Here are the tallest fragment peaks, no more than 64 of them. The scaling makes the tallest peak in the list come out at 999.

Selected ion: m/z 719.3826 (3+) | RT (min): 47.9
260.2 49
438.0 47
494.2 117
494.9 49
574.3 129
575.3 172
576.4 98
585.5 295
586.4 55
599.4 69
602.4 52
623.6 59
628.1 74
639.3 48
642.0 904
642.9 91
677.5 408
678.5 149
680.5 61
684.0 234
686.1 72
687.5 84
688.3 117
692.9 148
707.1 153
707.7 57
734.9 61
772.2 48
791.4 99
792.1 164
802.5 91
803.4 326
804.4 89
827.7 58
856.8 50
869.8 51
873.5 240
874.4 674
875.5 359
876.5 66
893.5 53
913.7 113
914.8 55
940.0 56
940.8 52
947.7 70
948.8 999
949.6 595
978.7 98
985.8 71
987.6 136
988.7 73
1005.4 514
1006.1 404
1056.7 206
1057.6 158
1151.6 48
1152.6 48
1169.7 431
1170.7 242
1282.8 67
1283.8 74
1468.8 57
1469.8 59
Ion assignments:
- y2, 260.2
- y5, 575.3
- y6, 688.3
- y7, 803.4
- y8, 874.4
- y8 2+, 438.0
- y9, 987.6
- y9 2+, 494.2
- y18 2+, 978.7
- b6, 599.4
- b10, 1056.7
- b11, 1169.7
- b11 2+, 585.5
- b12, 1282.8
- b12 2+, 642.0
- b13 2+, 677.5
- b14, 1468.8
- b14 2+, 734.9
- b15 2+, 791.4
- b17 2+, 913.7
- b18 2+, 948.8
- b19 2+, 1005.4
- b11-H2O, 1151.6
- b11-NH3, 1152.6
- b18-H2O 2+, 940.0
- y7 13C, 804.4
- y8 13C, 875.5
- y9 13C, 988.7
- b10 13C, 1057.6
- b11 13C, 1170.7
- b14 13C, 1469.8
Best candidate: LSVGLEDINDLIADLDQ(deam)ALK (confidence 0.90)
Monoisotopic mass: 2155.1260 Da
Intensity explained: 65%
Cleavages seen: 11 of 19
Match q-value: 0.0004
Neutral mass: 2155.126 Da
Residues whose order the peaks leave open: L1-S2, V3-E6, D7-D10, D16-Q17

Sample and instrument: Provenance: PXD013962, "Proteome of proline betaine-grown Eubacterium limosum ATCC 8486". Sample origin: Eubacterium limosum. The sample: strain: ATCC 8486; material: cells; medium: defined medium with 50 mM proline betaine; treatment: growth substrate proline betaine. Peptides were generated by digestion with trypsin. Measured on Orbitrap Fusion. Fragment tolerance: 0.5 m/z.